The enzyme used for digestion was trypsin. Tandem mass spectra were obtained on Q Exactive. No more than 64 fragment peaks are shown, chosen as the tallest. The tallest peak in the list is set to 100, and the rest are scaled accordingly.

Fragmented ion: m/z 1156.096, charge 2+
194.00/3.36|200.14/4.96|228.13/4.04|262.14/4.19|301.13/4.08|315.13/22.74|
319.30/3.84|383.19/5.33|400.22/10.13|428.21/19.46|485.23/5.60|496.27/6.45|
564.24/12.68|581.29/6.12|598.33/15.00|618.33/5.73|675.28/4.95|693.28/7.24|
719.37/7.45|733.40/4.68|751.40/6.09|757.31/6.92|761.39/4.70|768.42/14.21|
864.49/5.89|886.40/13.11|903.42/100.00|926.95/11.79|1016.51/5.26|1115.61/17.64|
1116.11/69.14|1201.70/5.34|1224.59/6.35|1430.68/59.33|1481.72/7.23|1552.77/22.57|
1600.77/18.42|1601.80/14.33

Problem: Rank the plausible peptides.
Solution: AENIIGLGLPDTTIPIEC(+57.02)QEK (almost certain, 98%)

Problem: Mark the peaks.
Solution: internal-NI-CO (200.14), internal-NI (228.13), b3 (315.13), internal-GLPD (383.19), a4 (400.22), b4 (428.21), y4 (564.24), b6-NH3 (581.29), y5-H2O (675.28), y5 (693.28), b8-NH3 (751.40), internal-PIEC(+57.02)QE (757.31), b8 (768.42), b9-NH3 (864.49), y7-NH3 (886.40), y7 (903.42), y8 (1016.51), y12 (1430.68), y14 (1600.77)

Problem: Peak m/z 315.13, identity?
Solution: The annotation at m/z 315.13 is b3, which stands for the first 3 residues (AEN), charge 1+.

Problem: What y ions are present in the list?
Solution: y4, y5, y7, y8, y12 and y14.